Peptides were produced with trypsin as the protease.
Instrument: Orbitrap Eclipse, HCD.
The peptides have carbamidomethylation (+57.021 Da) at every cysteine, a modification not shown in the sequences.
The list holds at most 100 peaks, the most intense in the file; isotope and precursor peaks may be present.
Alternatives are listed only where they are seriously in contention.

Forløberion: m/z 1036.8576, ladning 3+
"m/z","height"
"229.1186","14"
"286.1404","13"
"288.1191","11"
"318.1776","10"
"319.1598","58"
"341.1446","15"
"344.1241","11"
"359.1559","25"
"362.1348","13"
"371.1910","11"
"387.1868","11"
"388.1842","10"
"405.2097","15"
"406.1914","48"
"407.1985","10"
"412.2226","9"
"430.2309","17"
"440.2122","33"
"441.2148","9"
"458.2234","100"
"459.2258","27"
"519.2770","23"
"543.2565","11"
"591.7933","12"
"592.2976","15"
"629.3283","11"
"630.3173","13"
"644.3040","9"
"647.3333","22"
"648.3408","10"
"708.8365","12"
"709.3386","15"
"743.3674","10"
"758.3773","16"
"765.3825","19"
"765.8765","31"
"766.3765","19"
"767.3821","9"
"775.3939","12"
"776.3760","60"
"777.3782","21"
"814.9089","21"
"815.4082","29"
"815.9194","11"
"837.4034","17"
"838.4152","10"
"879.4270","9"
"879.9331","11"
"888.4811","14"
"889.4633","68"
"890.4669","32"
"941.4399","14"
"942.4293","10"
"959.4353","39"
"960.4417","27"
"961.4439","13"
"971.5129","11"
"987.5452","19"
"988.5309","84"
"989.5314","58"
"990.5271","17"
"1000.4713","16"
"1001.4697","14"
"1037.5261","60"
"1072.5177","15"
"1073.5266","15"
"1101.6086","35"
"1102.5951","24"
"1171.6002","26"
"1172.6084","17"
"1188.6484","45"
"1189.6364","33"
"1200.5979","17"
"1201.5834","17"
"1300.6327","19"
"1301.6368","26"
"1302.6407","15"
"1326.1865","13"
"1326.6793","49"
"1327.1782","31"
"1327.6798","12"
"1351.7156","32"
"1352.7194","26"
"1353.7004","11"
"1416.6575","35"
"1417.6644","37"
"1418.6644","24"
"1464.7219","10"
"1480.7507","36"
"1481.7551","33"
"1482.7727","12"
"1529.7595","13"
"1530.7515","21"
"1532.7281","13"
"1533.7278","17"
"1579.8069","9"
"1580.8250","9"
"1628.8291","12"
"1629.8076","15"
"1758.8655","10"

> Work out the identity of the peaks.
- DL internal, 229.12
- b3, 286.14
- GET internal, 288.12
- y3, 319.16
- GETA internal, 359.16
- IEQ internal, 371.19
- b4, 387.19
- y4-H2O, 388.18
- y4, 406.19
- y4 iso1, 407.20
- a5, 430.23
- b5-H2O, 440.21
- b5-H2O iso1, 441.21
- b5, 458.22
- b5 iso1, 459.23
- y5, 519.28
- PPNAY internal, 543.26
- y6-H2O, 629.33
- y6-NH3, 630.32
- PPNAYT internal, 644.30
- y6, 647.33
- y6 iso1, 648.34
- y7-H2O, 758.38
- y7, 776.38
- y7 iso1, 777.38
- b9, 837.40
- y8, 889.46
- y8 iso1, 890.47
- y9-NH3, 971.51
- y9, 988.53
- y9 iso1, 989.53
- y9 iso2, 990.53
- b10, 1000.47
- b10 iso1, 1001.47
- y10, 1101.61
- y11-NH3, 1171.60
- y11-NH3 iso1, 1172.61
- y11, 1188.65
- b12, 1200.60
- b13, 1301.64
- b13 iso1, 1302.64
- y24++, 1326.19
- y12, 1351.72
- y12 iso1, 1352.72
- b14, 1416.66
- b14 iso1, 1417.66
- b14 iso2, 1418.66
- y13, 1480.75
- y13 iso1, 1481.76
- b15, 1529.76
- b15 iso1, 1530.75
- y14, 1579.81
- b16, 1628.83

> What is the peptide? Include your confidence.
VGETAPPNAYTVTDLVEYSIVIEQLSN[Deamidated]GK
ID confidence: 0.90
Next best: n/a

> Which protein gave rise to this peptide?
Dolichyl-diphosphooligosaccharide--protein glycosyltransferase 48 kDa subunit (Ddost, G3H9T1), residues 301 to 329.

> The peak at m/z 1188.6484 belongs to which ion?
m/z 1188.6484 represents y11, namely the last 11 residues (SIVIEQLSNGK), charge 1+.